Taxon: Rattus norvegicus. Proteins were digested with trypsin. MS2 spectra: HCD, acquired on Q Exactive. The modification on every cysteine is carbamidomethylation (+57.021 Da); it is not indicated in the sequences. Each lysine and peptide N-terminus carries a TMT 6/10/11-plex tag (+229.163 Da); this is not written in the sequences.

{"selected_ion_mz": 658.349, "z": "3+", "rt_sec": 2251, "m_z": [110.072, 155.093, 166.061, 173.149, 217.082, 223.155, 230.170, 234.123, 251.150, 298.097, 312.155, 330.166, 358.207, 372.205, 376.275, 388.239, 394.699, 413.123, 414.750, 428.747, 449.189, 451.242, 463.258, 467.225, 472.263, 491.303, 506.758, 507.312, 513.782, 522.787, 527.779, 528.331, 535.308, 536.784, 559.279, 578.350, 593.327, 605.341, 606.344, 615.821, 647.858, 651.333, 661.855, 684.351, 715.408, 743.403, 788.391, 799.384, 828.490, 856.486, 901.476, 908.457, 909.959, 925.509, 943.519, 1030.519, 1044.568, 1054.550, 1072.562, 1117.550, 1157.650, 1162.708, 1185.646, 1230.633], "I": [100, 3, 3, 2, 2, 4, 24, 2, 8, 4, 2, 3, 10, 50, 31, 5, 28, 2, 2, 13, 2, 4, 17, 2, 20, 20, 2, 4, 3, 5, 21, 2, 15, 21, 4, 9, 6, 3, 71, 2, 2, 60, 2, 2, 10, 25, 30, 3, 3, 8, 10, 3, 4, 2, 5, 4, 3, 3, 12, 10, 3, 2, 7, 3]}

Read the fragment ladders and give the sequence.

For precursor m/z 658.349 and charge 3+: neutral mass 1972.025 Da.

The y ions, taken from the C-terminus, build up from water plus a proton (19.018):
y1 376.275: +357.257 = K(+229.16)
y2 491.303: +115.028 = D
y3 651.333: +160.030 = C(+57.02)
y4 788.391: +137.058 = H
y5 901.476: +113.085 = L/I
y6 1030.519: +129.043 = E
y7 1117.550: +87.031 = S
y8 1230.633: +113.083 = L/I
Going from the last y ion to the whole peptide (MH+): 742.40 = a stretch of undetermined residues

Reading the b ions from the N-terminus, with a proton (1.007) as the start:
b2 388.239: +387.232 = a mass that would fit A + S, or G + T, after taking off the terminal +229.16
b3 535.308: +147.069 = F
b4 606.344: +71.036 = A
b5 743.403: +137.059 = H
b6 856.486: +113.083 = L/I
b7 943.519: +87.033 = S
b8 1072.562: +129.043 = E
b9 1185.646: +113.084 = L/I

Together the steps give {387.232}FAHLSELHCDK, with each open stretch written as its mass. Any L could be I.

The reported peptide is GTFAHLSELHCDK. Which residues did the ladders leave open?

387.232 Da is [TMT6plex]-GT, whose residues add up to 387.232.
Calculated mass 1972.024 Da; observed 1972.025 Da.

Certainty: near certain
Assigned peaks: {"110.072": "Imm-H", "606.344": "b4", "651.333": "y3", "372.205": "b5^2", "376.275": "y1", "788.391": "y4", "394.699": "y4^2", "743.403": "b5", "230.170": "tag ion", "536.784": "b8^2", "527.779": "b8-H2O^2", "491.303": "y2", "472.263": "b7^2", "463.258": "b7-H2O^2", "535.308": "b3", "428.747": "b6^2", "1072.562": "b8", "1117.550": "y7", "901.476": "y5", "715.408": "a5", "578.350": "a4", "251.150": "int. HL", "856.486": "b6", "1185.646": "b9", "593.327": "b9^2", "388.239": "b2", "943.519": "b7", "223.155": "int. HL-CO", "1030.519": "y6", "298.097": "int. HC", "559.279": "y7^2", "451.242": "y5^2", "507.312": "a3", "1054.550": "b8-H2O", "1044.568": "a8", "1230.633": "y8", "330.166": "int. LSE", "799.384": "b12^2", "1157.650": "a9", "828.490": "a6", "661.855": "b10^2", "467.225": "int. HLSE", "312.155": "int. LSE-H2O", "615.821": "y8^2", "217.082": "int. SE", "506.758": "y6-H2O^2", "925.509": "b7-H2O", "684.351": "y9^2", "413.123": "int. HCD"}